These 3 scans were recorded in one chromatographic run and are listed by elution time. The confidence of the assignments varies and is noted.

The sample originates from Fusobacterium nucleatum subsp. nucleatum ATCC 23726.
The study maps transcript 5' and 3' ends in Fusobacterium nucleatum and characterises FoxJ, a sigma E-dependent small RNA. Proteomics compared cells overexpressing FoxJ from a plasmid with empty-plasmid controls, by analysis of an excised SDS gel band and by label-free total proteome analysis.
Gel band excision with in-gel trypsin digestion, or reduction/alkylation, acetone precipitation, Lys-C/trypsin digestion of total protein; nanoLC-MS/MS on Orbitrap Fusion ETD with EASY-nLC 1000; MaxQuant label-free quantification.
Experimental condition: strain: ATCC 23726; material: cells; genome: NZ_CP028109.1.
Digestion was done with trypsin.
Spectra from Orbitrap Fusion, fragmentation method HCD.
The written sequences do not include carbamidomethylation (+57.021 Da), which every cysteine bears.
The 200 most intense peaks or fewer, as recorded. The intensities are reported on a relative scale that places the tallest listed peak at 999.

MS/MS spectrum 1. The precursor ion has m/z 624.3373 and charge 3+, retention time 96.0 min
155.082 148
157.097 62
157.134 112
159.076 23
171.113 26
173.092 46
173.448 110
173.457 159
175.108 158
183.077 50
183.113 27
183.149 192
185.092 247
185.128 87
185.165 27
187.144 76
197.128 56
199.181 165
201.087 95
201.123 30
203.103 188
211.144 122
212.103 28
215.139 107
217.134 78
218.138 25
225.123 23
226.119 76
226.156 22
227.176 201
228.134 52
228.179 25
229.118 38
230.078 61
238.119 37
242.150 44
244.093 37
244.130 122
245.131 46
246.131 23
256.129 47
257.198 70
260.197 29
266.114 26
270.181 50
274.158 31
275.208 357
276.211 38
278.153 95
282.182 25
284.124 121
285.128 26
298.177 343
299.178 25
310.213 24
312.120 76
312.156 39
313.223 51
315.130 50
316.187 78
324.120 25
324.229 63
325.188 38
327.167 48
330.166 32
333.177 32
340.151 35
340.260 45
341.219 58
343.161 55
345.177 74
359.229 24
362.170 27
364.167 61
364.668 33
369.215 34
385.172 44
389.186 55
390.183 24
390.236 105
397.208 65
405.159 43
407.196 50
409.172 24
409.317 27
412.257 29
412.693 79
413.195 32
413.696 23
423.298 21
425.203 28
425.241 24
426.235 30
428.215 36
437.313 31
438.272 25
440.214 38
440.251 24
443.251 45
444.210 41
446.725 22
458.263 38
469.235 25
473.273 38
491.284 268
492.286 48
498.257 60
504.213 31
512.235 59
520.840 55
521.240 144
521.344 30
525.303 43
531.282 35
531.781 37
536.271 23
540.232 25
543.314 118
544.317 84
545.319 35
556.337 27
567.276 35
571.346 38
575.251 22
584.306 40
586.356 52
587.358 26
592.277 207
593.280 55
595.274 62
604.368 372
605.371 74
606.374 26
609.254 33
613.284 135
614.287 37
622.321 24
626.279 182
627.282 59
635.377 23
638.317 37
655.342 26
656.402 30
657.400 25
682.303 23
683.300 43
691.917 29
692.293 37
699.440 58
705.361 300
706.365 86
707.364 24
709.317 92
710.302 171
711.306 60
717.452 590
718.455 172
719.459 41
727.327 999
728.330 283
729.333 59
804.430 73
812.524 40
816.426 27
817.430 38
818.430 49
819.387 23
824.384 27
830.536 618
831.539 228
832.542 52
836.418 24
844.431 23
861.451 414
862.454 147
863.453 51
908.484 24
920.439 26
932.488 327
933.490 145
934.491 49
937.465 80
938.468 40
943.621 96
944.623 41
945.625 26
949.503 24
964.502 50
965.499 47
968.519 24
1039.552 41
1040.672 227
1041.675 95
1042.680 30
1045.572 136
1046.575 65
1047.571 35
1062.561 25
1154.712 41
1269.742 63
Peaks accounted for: none
Likeliest peptide: no confident match
Measured neutral mass: 1869.990 Da

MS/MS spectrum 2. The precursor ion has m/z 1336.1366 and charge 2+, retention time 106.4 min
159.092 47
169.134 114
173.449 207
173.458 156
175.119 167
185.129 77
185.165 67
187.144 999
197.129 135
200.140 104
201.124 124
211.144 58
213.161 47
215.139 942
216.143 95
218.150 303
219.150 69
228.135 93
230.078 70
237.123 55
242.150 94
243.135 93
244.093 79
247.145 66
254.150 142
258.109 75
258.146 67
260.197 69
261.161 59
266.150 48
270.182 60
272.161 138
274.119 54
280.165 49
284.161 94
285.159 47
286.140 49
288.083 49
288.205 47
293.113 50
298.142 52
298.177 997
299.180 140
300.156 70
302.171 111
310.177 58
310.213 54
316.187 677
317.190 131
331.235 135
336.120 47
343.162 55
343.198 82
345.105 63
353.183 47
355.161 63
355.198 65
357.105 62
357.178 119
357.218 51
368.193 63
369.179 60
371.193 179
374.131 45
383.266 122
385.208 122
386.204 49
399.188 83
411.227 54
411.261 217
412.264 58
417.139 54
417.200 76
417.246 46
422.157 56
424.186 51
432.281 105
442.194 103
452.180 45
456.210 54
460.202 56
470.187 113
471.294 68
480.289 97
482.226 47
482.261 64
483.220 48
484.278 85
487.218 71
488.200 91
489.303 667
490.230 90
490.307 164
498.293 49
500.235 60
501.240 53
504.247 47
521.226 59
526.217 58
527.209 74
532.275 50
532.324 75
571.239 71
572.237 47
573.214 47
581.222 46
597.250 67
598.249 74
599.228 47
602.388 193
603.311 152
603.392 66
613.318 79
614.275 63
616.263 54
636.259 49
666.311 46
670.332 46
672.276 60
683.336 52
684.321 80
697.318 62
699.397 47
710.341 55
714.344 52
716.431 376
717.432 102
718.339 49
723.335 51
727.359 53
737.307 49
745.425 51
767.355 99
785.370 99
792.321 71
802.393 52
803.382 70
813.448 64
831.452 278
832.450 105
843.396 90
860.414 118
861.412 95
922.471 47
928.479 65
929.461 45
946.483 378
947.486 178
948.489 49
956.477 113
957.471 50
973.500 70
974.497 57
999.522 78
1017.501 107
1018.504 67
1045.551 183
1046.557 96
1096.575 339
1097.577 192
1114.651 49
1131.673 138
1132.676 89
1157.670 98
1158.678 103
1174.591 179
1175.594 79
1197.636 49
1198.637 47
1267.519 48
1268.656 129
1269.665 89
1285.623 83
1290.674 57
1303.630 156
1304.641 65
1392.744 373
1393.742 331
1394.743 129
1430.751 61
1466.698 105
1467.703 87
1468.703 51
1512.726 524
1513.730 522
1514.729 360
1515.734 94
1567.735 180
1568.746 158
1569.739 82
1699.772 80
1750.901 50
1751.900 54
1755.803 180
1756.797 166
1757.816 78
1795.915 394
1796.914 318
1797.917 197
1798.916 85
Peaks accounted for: int. IA at 185.129; a_2 at 187.144; b_2-H2O at 197.129; y_2-H2O at 200.140; y_2-NH3 at 201.124; b_2 at 215.139; b_2+i at 216.143; y_2 at 218.150; int. NI at 228.135; int. DN at 230.078; int. IGT-H2O at 254.150; int. IGT at 272.161; int. TIS-H2O at 284.161; int. N[+0.9840]GI at 286.140; int. DN[+0.9840]G at 288.083; int. YE at 293.113; b_3-H2O at 298.177; b_3-H2O+i at 299.180; int. TIS at 302.171; b_3 at 316.187; b_3+i at 317.190; y_3 at 331.235; int. DNI at 343.162; int. GTIA at 343.198; int. DDN at 345.105; int. NIGT at 386.204; b_4-H2O at 411.261; b_4-H2O+i at 412.264; int. TISD at 417.200; int. YEE at 422.157; y_4 at 432.281; y_5-H2O at 471.294; y_5 at 489.303; y_5+i at 490.307; b_5-H2O at 498.293; int. YEEV at 521.226; y_6 at 602.388; y_6+i at 603.392; b_6-H2O at 613.318; y_7-NH3 at 699.397; y_7 at 716.431; y_7+i at 717.432; b_8-H2O at 785.370; b_8 at 803.382; y_8-H2O at 813.448; y_8 at 831.452; y_8+i at 832.450; y_9-H2O at 928.479; y_9-NH3 at 929.461; y_9 at 946.483; y_9+i at 947.486; y_9+2i at 948.489; y_10 at 1045.551; y_10+i at 1046.557; y_11 at 1174.591; y_11+i at 1175.594; y_24(2+) at 1285.623; y_12 at 1303.630; y_12+i at 1304.641; y_13 at 1466.698; y_13+i at 1467.703; y_13+2i at 1468.703; y_14 at 1567.735; y_14+i at 1568.746; y_14+2i at 1569.739; y_16 at 1755.803; y_16+i at 1756.797
Likeliest peptide: TLTISDN[+0.9840]GIGMTYEEVDDNIGTIAK (confidence 95%)
Intensity explained: 48%
Bonds covered: 18 of 24
Taxon: Fusobacterium nucleatum
Measured neutral mass: 2670.259 Da
Order not fixed by the main ion series: I4-G8, G10-M11, A24-K25

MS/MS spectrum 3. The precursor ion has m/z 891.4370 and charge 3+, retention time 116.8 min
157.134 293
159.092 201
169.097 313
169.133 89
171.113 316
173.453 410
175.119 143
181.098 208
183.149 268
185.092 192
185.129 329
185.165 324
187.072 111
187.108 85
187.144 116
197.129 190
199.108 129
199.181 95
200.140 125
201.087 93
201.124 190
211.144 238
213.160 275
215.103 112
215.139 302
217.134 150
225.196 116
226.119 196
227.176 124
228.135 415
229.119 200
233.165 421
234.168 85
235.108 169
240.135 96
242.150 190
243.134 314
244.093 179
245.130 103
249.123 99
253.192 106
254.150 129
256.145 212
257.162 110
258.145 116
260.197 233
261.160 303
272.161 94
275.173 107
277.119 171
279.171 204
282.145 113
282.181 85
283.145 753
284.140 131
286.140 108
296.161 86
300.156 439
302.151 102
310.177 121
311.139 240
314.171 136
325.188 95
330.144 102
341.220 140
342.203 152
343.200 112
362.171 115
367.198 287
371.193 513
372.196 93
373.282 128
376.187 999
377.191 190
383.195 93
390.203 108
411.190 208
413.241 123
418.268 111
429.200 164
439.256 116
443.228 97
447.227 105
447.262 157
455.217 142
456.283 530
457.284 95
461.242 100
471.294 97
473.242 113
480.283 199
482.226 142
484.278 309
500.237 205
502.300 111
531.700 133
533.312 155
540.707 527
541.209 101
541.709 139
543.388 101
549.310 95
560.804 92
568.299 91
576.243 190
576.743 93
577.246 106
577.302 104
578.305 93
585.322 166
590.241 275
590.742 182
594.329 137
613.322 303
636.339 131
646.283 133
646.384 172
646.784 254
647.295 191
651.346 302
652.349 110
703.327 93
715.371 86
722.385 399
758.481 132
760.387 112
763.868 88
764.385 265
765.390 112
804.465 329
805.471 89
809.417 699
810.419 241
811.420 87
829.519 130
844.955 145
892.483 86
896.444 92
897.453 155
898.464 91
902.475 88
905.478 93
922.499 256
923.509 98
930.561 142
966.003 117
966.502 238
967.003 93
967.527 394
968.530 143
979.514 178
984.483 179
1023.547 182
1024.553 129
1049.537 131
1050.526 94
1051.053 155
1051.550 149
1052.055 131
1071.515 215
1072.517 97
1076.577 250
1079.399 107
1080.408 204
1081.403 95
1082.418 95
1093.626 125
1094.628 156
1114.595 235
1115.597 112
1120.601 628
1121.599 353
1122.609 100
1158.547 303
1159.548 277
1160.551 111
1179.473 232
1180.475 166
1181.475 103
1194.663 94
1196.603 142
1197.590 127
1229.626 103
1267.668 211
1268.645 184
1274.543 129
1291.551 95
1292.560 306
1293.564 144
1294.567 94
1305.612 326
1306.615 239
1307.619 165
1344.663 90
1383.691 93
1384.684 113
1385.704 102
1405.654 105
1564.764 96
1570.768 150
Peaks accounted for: y_4-NH3(2+) at 201.124; y_2 at 260.197; y_4 at 418.268; y_5 at 549.310; y_6 at 636.339; y_9 at 897.453; y_9+i at 898.464; y_10 at 984.483; y_11 at 1071.515; y_11+i at 1072.517; y_12 at 1158.547; y_12+i at 1159.548; y_12+2i at 1160.551; y_13 at 1305.612; y_13+i at 1306.615; y_13+2i at 1307.619
Likeliest peptide: YINDQTRFLDVFSSSGGFSMSALK with an M+2 precursor (confidence 90%)
Intensity explained: 8%
Bonds covered: 9 of 23
Taxon: Fusobacterium nucleatum
Measured neutral mass: 2671.289 Da (M+2 peak)
Order not fixed by the main ion series: Y1-V11, G16-F18, S21-A22, L23-K24